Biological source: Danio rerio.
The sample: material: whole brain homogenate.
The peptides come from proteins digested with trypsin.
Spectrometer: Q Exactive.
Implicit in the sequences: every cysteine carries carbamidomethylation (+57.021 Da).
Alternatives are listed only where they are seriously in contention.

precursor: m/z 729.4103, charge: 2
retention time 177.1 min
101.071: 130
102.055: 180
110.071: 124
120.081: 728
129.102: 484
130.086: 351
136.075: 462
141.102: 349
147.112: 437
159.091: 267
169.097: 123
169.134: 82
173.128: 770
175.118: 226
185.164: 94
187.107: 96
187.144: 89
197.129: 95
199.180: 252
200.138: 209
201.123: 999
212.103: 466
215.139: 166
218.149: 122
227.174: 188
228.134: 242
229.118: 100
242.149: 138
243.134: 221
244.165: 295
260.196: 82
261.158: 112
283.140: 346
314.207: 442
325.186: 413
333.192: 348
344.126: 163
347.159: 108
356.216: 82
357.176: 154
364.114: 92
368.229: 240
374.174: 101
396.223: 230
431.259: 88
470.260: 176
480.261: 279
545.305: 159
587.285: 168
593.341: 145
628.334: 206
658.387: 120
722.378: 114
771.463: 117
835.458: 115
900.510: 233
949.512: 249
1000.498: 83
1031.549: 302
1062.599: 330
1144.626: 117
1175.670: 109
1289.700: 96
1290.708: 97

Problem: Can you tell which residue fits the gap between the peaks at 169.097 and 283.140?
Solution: Between the peaks lies a gap of 114.043, matching asparagine (N), for which the residue mass is 114.043.

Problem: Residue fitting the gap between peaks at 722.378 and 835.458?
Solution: The gap amounts to 113.080; the matching residue is leucine or isoleucine (L/I) at residue mass 113.084.

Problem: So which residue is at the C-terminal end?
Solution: It is lysine (K).

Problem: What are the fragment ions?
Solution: y1 at 147.112, y2 at 333.192, y3 at 480.261, y4 at 593.341, y5 at 722.378, y6 at 835.458, y7 at 949.512, y8 at 1062.599, y9 at 1175.670, y10 at 1289.700, b2 at 169.097, b3 at 283.140, b4 at 396.223, y1-18 at 129.102, y1-17 at 130.086, a2 at 141.102, a4 at 368.229, internal PNL at 325.186, internal IEL at 356.216, internal NIE at 357.176, internal LNIE at 470.260, imm(E) at 102.055, imm(F) at 120.081, imm(W) at 159.091, y10 iso1 at 1290.708

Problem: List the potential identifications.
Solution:
1. APNLLNIELFWK | 0.99
Another precursor seems to contribute: TVLIMELINNVAK (2+, m/z 729.42): b2 at 201.123, y2 at 218.149, b3 at 314.207, y4 at 431.259, y5 at 545.305, y6 at 658.387, y8 at 900.510, y9 at 1031.549